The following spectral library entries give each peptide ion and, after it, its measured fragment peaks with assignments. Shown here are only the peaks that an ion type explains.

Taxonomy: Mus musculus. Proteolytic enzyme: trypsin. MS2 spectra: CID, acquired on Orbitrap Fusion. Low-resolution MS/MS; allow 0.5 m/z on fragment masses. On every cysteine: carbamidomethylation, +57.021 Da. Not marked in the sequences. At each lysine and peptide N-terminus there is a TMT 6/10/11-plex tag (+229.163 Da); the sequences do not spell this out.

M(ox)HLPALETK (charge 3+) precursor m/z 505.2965
1) MZ:314.30 | int:83 | ion:b3 2+
2) MZ:376.45 | int:422 | ion:y1
3) MZ:398.50 | int:371 | ion:b5 2+
4) MZ:444.57 | int:999 | ion:y6 2+
5) MZ:454.99 | int:543 | ion:b6 2+
6) MZ:477.47 | int:486 | ion:y2
7) MZ:499.65 | int:940 | ion:p-H2O 3+
8) MZ:501.02 | int:68 | ion:y7 2+
9) MZ:514.39 | int:192 | ion:b2
10) MZ:519.33 | int:86 | ion:b7 2+
11) MZ:561.09 | int:140 | ion:b8-H2O 2+ or y8-NH3 2+
12) MZ:570.16 | int:181 | ion:b8 2+
13) MZ:606.38 | int:431 | ion:y3
14) MZ:607.57 | int:124 | ion:y3 isotope
15) MZ:627.42 | int:780 | ion:b3
16) MZ:628.42 | int:319 | ion:b3 isotope
17) MZ:719.51 | int:228 | ion:y4
18) MZ:887.64 | int:85 | ion:y6
Match probability: 98%

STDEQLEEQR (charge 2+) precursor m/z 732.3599
1) MZ:286.30 | int:69 | ion:y2-NH3
2) MZ:303.27 | int:513 | ion:y2
3) MZ:317.45 | int:74 | ion:b1
4) MZ:415.39 | int:39 | ion:y3-NH3
5) MZ:418.39 | int:75 | ion:b2
6) MZ:432.41 | int:241 | ion:y3
7) MZ:533.34 | int:999 | ion:b3
8) MZ:662.48 | int:198 | ion:b4
9) MZ:674.35 | int:74 | ion:y5
10) MZ:723.62 | int:801 | ion:p-H2O 2+
11) MZ:784.53 | int:67 | ion:y6-H2O
12) MZ:785.38 | int:41 | ion:y6-H2O isotope
13) MZ:790.45 | int:240 | ion:b5
14) MZ:802.51 | int:132 | ion:y6
15) MZ:903.52 | int:342 | ion:b6
16) MZ:913.47 | int:80 | ion:y7-H2O
17) MZ:931.59 | int:988 | ion:y7
18) MZ:932.61 | int:71 | ion:y7 isotope
19) MZ:1028.68 | int:36 | ion:y8-H2O
20) MZ:1032.63 | int:500 | ion:b7
21) MZ:1046.65 | int:83 | ion:y8
22) MZ:1147.64 | int:125 | ion:y9
23) MZ:1161.78 | int:780 | ion:b8
24) MZ:1162.87 | int:63 | ion:b8 isotope
25) MZ:1289.80 | int:154 | ion:b9
26) MZ:1290.69 | int:44 | ion:b9 isotope
Match probability: 99%

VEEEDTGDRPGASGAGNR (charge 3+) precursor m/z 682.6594
1) MZ:430.38 | int:30 | ion:a2
2) MZ:458.28 | int:58 | ion:b2
3) MZ:471.85 | int:250 | ion:y10 2+
4) MZ:561.38 | int:25 | ion:y6
5) MZ:569.42 | int:28 | ion:b3-H2O
6) MZ:587.49 | int:61 | ion:b3
7) MZ:599.76 | int:80 | ion:y13-NH3 2+ or y13-H2O 2+
8) MZ:608.37 | int:999 | ion:y13 2+
9) MZ:630.94 | int:126 | ion:b9 2+
10) MZ:632.49 | int:28 | ion:y7
11) MZ:665.72 | int:81 | ion:y14 2+
12) MZ:676.95 | int:88 | ion:p-H2O 3+
13) MZ:689.51 | int:29 | ion:y8
14) MZ:716.44 | int:112 | ion:b4
15) MZ:730.29 | int:50 | ion:y15 2+
16) MZ:786.48 | int:291 | ion:y9
17) MZ:787.17 | int:48 | ion:b13 2+
18) MZ:795.05 | int:22 | ion:y16 2+
19) MZ:831.47 | int:862 | ion:b5
20) MZ:832.38 | int:76 | ion:b5 isotope
21) MZ:859.45 | int:34 | ion:y17 2+
22) MZ:879.61 | int:48 | ion:b16 2+
23) MZ:932.51 | int:45 | ion:b6
24) MZ:936.56 | int:82 | ion:b17 2+
25) MZ:1104.72 | int:139 | ion:b8
26) MZ:1105.74 | int:19 | ion:b8 isotope
Match probability: 99%